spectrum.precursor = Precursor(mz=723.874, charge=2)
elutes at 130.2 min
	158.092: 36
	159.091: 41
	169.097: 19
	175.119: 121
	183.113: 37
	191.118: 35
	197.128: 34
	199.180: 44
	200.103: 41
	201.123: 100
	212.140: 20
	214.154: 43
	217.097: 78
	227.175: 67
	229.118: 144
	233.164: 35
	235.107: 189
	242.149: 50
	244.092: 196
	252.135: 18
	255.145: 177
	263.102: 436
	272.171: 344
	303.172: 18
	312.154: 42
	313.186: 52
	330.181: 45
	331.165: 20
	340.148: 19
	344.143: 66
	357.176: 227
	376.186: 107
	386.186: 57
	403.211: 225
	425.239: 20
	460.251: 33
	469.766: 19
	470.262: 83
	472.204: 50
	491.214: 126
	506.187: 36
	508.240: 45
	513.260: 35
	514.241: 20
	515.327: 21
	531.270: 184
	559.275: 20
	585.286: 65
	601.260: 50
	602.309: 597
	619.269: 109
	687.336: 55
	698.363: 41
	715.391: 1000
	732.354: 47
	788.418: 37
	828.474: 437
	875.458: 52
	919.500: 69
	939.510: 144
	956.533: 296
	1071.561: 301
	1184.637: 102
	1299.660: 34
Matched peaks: 158.092 y1-NH3 | 175.119 y1 | 199.180 internal-II-CO | 200.103 internal-AQ | 201.123 internal-DL-CO | 214.154 internal-QI-CO | 227.175 internal-II | 229.118 internal-DL | 235.107 a2 | 242.149 internal-QI | 244.092 internal-DQ | 255.145 y2-NH3 | 263.102 b2 | 272.171 y2 | 313.186 internal-IAQ | 344.143 internal-DLD | 357.176 internal-LDQ | 376.186 b3 | 386.186 y3-NH3 | 403.211 y3 | 470.262 internal-LDQI | 472.204 internal-DLDQ | 491.214 b4 | 513.260 y4-H2O | 514.241 y4-NH3 | 531.270 y4 | 585.286 y5-NH3 | 601.260 b5-H2O | 602.309 y5 | 619.269 b5 | 698.363 y6-NH3 | 715.391 y6 | 732.354 b6 | 828.474 y7 | 939.510 y8-NH3 | 956.533 y8 | 1071.561 y9 | 1184.637 y10 | 1299.660 y11
Call: FDLDQIIAQMPR - very high
Modifications: none; Elemental formula: C64H103N17O19S; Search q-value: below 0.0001; From protein: Long-chain-fatty-acid--CoA ligase, putative (SPOA0282, Q5LKU7); Protein positions: 231-242; Species: Ruegeria pomeroyi; Residues whose order the peaks leave open: none

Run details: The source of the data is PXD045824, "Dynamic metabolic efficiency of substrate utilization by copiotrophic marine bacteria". Organisms in this study: Alteromonas macleodii and Ruegeria pomeroyi DSS-3. Experimental condition: strain: DSS-3; material: cells; medium: acetate. Protease for the digest: trypsin. Acquired on Orbitrap Fusion.